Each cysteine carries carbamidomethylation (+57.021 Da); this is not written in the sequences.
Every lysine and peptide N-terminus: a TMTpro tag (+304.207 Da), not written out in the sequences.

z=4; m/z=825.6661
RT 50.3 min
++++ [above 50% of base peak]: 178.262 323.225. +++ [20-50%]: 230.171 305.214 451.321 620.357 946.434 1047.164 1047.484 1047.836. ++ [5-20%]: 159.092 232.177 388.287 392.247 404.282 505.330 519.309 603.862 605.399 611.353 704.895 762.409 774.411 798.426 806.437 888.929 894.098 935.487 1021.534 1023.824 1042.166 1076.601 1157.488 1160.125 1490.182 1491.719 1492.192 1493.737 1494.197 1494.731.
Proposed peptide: SLDWENPTEREDDSDKYCK
How sure: 99%
Mods: only the fixed ones | Formula: C123[13C]21H222N30[15N]6O49S | Precursor error: +3.6 ppm | Bond coverage: 11 of 18 | Protein's organism: Mus musculus | Measured neutral mass: 3298.635 Da | Residues whose order the peaks leave open: N6-D12, S14-D15
Fragment matches: y1 at 451.32, y2 at 611.35, y3 at 774.41, y4^2 at 603.86, y6^2 at 704.90, y7^2 at 762.41, y16^3 at 894.10, b1 at 392.25, b2 at 505.33, b3 at 620.36, b4 at 806.44, b5 at 935.49, b12^2 at 888.93, b13^2 at 946.43, W immonium at 159.09, intact tag at 305.21

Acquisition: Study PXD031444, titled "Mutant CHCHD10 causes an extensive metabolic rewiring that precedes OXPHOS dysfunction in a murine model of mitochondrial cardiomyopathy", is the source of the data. Species sampled: Mus musculus. The sample was digested using trypsin. For these measurements the instrument was Orbitrap Fusion Lumos and fragmentation was done by HCD.